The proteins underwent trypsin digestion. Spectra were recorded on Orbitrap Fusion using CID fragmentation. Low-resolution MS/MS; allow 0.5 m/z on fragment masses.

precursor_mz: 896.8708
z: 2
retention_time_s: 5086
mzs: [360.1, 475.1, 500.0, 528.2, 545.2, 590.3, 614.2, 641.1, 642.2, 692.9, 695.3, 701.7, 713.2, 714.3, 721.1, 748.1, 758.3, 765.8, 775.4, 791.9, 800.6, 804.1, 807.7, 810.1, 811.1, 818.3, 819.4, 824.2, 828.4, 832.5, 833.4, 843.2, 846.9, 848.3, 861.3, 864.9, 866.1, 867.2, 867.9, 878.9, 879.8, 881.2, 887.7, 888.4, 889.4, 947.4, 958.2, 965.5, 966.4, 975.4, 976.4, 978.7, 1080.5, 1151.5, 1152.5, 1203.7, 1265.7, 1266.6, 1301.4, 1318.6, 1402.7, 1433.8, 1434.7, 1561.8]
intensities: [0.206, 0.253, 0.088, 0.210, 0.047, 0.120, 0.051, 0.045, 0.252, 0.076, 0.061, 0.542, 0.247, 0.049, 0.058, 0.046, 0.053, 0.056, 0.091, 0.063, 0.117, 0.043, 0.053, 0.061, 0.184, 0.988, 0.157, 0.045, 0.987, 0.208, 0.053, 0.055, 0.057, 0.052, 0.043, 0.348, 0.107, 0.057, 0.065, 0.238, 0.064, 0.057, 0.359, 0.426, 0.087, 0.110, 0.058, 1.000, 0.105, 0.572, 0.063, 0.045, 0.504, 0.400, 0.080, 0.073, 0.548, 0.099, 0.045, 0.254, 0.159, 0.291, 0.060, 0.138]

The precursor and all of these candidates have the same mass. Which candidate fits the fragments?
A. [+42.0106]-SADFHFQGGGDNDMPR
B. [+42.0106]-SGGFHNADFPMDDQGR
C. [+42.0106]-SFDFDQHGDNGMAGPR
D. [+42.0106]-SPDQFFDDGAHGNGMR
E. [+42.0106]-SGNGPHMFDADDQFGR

B, that is, [+42.0106]-SGGFHNADFPMDDQGR. b and y ions with a match: 5 for A, 24 for B, 5 for C, 3 for D and 5 for E.

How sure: 0.99
Peak assignments:
  360.1 y3
  475.1 y4
  528.2 b5
  590.3 y5
  614.2 a6
  642.2 b6
  692.9 y12-H2O²⁺
  695.3 b7-H2O
  701.7 y12²⁺
  713.2 b7
  714.3 b7 13C
  775.4 y13²⁺
  804.1 y14²⁺
  818.3 y7
  819.4 y7 13C
  828.4 b8
  832.5 y15²⁺
  887.7 precursor-H2O²⁺
  947.4 y8-H2O or a9
  965.5 y8
  966.4 y8 13C
  975.4 b9
  976.4 b9 13C
  1080.5 y9
  1151.5 y10
  1152.5 y10 13C
  1203.7 b11
  1265.7 y11
  1266.6 y11 13C
  1301.4 b12-NH3
  1318.6 b12
  1402.7 y12
  1433.8 b13
  1434.7 b13 13C
  1561.8 b14